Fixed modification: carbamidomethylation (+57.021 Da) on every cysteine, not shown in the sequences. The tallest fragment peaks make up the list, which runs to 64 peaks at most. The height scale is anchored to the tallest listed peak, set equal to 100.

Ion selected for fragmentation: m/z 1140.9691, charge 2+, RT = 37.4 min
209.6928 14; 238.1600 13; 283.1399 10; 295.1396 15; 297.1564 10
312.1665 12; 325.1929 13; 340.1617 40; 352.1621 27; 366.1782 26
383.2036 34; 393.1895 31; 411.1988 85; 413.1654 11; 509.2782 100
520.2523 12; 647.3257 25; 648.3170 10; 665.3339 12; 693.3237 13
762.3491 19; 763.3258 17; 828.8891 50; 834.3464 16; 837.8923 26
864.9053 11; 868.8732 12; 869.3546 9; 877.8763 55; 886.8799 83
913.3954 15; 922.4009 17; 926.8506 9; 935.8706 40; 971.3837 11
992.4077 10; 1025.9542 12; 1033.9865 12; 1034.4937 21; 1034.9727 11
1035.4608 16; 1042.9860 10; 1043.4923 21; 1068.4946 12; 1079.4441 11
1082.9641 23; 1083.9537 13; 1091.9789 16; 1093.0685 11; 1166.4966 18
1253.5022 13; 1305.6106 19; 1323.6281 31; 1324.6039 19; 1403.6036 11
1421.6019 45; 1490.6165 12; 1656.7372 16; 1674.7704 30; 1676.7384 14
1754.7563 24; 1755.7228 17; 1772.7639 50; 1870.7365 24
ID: GGPGAAPGGAS(ph)PASSSSAASS(ph)PSSGR(+6)
Match probability: 0.90
Alternatives: GGPGAAPGGAS(ph)PASSSSAAS(ph)SPSSGR(+6), probability 0.05
The doubt is over which residue is modified.
Modifications: phosphorylation on S11, phosphorylation on S21 and a heavy SILAC label on R26; Chemical formula: C77[13C]6H137N29O42P2; Calculated mass: 2279.9152 Da; Error: +3.7 ppm; Matched intensity: 58%; Bonds covered: 13 of 25; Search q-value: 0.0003; Observed mass: 2279.924 Da; Stretches of unproven order: P3-A5, P7-A10, P12-A13, S17-A18, A19-S21, P22-S23, G25-R26
Interpreted peaks, assuming the first:
238.1600: y2
325.1929: y3
509.2782: y5
834.3464: y8
992.4077: y10
1079.4441: y11
1166.4966: y12
1253.5022: y13
1421.6019: y15
1870.7365: y20
935.8706: y20 2+
971.3837: y21 2+
1083.9537: y24 2+
340.1617: b5
411.1988: b6
693.3237: b10
665.3339: y7-H3PO4
1068.4946: y12-H3PO4
1323.6281: y15-H3PO4
1403.6036: y15-H2O
1490.6165: y16-H3PO4
1772.7639: y20-H3PO4
886.8799: y20-H3PO4 2+
926.8506: y20-H2O 2+
922.4009: y21-H3PO4 2+
393.1895: b6-H2O
762.3491: b11-H3PO4
312.1665: a5
383.2036: a6
1091.9789: p-H3PO4 2+
283.1399: int(GPGA)
297.1564: int(PGAA)

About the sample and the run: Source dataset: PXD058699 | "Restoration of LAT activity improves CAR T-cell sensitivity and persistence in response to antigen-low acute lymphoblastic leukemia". Organism of origin: Homo sapiens. The sample: strain: Jurkat (CD22BBz CAR clone) co-incubated with NALM6; material: cells; time: 15 min co-incubation; extract: phosphopeptides (TiO2 and Fe-NTA enrichment); fraction: high pH fraction 5. The sample was digested using trypsin. Instrument: Q Exactive HF-X; fragmentation: HCD.